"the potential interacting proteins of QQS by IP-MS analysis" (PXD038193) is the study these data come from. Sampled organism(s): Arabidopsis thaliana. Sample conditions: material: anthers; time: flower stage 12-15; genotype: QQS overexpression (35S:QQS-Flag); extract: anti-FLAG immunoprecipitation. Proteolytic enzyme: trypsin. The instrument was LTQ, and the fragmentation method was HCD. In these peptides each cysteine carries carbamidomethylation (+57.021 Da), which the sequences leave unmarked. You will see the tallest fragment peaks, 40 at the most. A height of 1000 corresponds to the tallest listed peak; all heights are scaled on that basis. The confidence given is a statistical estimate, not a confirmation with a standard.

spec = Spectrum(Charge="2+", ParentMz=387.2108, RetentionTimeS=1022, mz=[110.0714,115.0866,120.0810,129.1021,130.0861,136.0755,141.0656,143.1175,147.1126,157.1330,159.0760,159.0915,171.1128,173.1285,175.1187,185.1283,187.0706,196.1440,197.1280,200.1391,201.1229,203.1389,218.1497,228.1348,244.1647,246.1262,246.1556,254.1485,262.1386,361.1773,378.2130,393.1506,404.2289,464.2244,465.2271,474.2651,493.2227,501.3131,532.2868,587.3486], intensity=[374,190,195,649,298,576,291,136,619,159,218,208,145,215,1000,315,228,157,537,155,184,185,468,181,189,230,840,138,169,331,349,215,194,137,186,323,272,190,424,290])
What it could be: {"ADILDAR": "65%", "ADLLDAR": "35%"}
Annotation (first sequence): 159.0760: a2; 175.1187: y1; 187.0706: b2; 246.1556: y2; 361.1773: y3; 474.2651: y4; 587.3486: y5